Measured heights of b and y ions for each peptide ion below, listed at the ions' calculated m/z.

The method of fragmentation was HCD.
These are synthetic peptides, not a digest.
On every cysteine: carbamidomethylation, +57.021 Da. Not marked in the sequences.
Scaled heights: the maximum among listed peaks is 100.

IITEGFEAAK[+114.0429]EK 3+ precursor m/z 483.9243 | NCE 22
147.11 5 y1
227.18 25 b2
276.16 5 y2
295.17 5 y4++
328.22 2 b3
330.69 11 y5++
395.21 2 y6++
497.25 5 y8++
514.29 5 b5
518.29 21 y3
561.77 4 y9++
589.33 23 y4
612.30 100 y10++
660.37 29 y5
661.36 15 b6
668.84 31 y11++
789.41 9 y6
790.40 13 b7
861.44 4 b8
993.50 17 y8

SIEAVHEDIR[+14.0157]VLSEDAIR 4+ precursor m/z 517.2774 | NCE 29
175.12 4 y1
201.12 14 b2
359.24 8 y3
474.27 3 y4
522.95 33 y13+++
555.97 12 y14+++
579.65 14 y15+++
593.35 73 y10++
622.66 100 y16+++
631.33 3 b17+++
650.86 9 y11++
660.36 6 y17+++
690.34 5 y6
715.39 21 y12++
783.92 29 y13++
803.43 2 y7
833.45 6 y14++
868.97 2 y15++
902.49 1 y8

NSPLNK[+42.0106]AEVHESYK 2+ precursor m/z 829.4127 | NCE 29
147.11 3 y1
202.08 6 b2
299.14 4 b3
310.18 4 y2
397.21 9 y3
412.22 2 b4
526.26 8 b5
623.81 8 y10++
663.31 13 y5
680.35 4 y11++
696.37 4 b6
728.88 100 y12++
762.38 10 y6
772.39 11 y13++
891.42 11 y7
962.46 24 y8
1132.57 12 b10
1246.61 18 y10
1261.62 2 b11
1359.69 4 y11
1456.74 8 y12